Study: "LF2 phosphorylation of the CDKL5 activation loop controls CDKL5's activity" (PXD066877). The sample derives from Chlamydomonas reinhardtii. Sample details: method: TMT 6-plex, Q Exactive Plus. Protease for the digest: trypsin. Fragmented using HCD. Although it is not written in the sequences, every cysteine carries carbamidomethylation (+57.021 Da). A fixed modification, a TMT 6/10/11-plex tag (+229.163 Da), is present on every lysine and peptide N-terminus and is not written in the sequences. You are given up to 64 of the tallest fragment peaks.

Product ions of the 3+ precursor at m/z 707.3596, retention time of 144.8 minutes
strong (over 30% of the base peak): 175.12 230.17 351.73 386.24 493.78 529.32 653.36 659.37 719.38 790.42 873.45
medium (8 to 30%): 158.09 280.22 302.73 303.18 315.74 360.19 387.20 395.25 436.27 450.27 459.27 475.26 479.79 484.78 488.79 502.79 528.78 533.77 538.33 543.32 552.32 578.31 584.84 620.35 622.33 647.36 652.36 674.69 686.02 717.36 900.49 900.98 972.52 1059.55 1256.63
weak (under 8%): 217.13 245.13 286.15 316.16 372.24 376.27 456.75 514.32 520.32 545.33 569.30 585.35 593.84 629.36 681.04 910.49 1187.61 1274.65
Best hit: KDS[+79.9663]QSVM[+15.9949]APFATGAR
Reliability: 60%
Alternative assignments: KDSQS[+79.9663]VM[+15.9949]APFATGAR (40%)
Source protein: Translin-associated factor X-interacting protein 1 N-terminal domain-containing protein (CHLRE_14g627650v5, A0A2K3CYI2)
Location: 20-34
Neutral mass: 2119.057 Da
Peak identities, taking the likeliest candidate: y1 = 175.12 | y3 = 303.18 | y5 = 475.26 | y6 = 622.33 | y7 = 719.38 | y7²⁺ = 360.19 | y8 = 790.42 | b2²⁺ = 351.73 | y1-NH3 = 158.09 | y3-NH3 = 286.15 | y4-NH3 = 387.20 | y9-CH4SO = 873.45 | y10-CH4SO = 972.52 | y11-CH4SO = 1059.55 | y12-CH4SO = 1187.61 | b3-H3PO4²⁺ = 386.24 | b4-H3PO4²⁺ = 450.27 | b5-H3PO4²⁺ = 493.78 | b5-H2O²⁺ = 533.77 | b6-H3PO4²⁺ = 543.32 | b8-H3PO4²⁺ = 652.36 | prec-H3PO4³⁺ = 674.69 | prec-CH4SO³⁺ = 686.02 | APF internal = 316.16 | intact tag = 230.17